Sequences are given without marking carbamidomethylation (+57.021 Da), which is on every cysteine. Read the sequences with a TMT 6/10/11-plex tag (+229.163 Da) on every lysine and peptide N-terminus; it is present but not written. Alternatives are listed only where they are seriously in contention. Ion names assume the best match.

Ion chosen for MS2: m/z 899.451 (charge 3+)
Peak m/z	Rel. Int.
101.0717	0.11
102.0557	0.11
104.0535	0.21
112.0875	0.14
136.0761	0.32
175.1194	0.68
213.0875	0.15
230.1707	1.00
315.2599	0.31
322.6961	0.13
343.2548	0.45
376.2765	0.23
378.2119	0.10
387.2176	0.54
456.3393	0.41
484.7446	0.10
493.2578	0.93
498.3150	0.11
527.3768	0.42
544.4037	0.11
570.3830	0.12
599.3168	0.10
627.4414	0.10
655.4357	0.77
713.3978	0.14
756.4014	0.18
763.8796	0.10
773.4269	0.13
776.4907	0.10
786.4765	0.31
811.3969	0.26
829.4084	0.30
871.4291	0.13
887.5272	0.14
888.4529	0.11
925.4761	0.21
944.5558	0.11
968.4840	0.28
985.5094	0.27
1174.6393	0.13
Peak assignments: 230.1707: cleaved tag, 493.2578: y8(2+), 655.4357: b4, 175.1194: y1, 387.2176: y6(2+), 343.2548: b1, 527.3768: b3, 456.3393: b2, 136.0761: Y immonium, 315.2599: a1, 786.4765: b5, 968.4840: y8-NH3, 985.5094: y8, 104.0535: M immonium, 756.4014: y6-NH3, 213.0875: int(DP), 112.0875: R-NH3 immonium, 887.5272: b6, 773.4269: y6, 1174.6393: b9, 871.4291: y7-NH3, 322.6961: y5(2+), 101.0717: Q immonium, 498.3150: y4-NH3, 888.4529: y7, 102.0557: E immonium, 627.4414: a4, 378.2119: y6-H2O(2+), 484.7446: y8-NH3(2+)
Possible sequences:
* ILAQMTGTEYMQDPDEEALRR, 0.99
Modified residues: only the fixed ones
Calculated monoisotopic mass: 2695.3148 Da
Share of listed intensity explained: 83%
Cleavages seen: 12 of 20
From protein: LIM domain-binding protein 3 (Ldb3, Q9JKS4)
Organism: Mus musculus
Precursor neutral mass: 2695.331 Da
Residues whose order the peaks leave open: G7-E9, Y10-D13, E17-R20

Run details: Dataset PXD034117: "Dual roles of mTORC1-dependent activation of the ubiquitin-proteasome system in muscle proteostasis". Sample organism: Mus musculus. Conditions of this sample: material: skeletal muscle. Protein digestion was performed with trypsin. The instrument used was Q Exactive HF.